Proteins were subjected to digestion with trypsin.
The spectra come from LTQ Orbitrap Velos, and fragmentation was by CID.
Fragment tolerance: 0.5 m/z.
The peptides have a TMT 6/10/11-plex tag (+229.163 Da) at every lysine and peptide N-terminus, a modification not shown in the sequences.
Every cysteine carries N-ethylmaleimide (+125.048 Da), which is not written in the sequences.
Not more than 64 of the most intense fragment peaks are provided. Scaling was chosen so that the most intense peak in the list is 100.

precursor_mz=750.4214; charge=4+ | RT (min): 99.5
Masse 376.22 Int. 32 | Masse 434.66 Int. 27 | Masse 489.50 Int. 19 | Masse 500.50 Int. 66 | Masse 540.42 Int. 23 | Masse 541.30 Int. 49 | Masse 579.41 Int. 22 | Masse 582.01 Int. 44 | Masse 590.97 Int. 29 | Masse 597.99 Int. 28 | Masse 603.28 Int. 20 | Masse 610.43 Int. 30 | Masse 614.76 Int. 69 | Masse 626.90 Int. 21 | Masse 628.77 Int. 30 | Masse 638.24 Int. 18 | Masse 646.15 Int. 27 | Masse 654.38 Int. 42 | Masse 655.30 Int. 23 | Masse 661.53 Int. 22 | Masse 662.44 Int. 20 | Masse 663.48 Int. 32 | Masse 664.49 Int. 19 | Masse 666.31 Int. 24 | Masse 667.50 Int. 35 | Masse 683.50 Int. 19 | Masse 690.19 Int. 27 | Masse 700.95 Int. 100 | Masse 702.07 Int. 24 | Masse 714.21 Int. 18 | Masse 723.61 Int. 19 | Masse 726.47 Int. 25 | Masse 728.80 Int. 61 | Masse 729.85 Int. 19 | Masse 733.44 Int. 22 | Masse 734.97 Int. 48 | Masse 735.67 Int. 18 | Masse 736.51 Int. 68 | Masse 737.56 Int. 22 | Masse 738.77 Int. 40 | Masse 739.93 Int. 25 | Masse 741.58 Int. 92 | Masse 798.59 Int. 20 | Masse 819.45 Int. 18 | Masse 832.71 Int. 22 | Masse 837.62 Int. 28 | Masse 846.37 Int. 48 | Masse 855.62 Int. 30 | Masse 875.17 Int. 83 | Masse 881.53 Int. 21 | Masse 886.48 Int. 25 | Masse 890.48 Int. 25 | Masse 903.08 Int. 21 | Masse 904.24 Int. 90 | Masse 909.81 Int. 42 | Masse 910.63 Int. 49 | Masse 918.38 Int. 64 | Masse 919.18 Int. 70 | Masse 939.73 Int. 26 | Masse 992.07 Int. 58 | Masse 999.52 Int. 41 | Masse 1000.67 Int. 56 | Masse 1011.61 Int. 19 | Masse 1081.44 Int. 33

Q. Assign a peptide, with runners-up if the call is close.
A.
1. DVPITMIYGANTWIDTSTGKK (99%)

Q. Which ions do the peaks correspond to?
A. 376.22 y1 | 540.42 y6++ | 541.30 b3 | 597.99 y7++ | 646.15 b10++ | 654.38 b4 | 655.30 b4 M+1 | 667.50 y14+++ | 733.44 y2 | 837.62 b13-H2O++ | 846.37 b13++ | 886.48 b6 | 890.48 y12++ | 903.08 b14++ | 919.18 y13++ | 999.52 b7 | 1000.67 y14++

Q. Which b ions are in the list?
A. b3, b4, b6, b7, b10, b13 and b14.

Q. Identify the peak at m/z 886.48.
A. You are looking at b6 at m/z 886.48, which corresponds to the first 6 residues (DVPITM), charge 1+.

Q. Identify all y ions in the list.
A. y1, y2, y6, y7, y12, y13 and y14.

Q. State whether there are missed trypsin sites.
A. The sequence shows 1: after K20.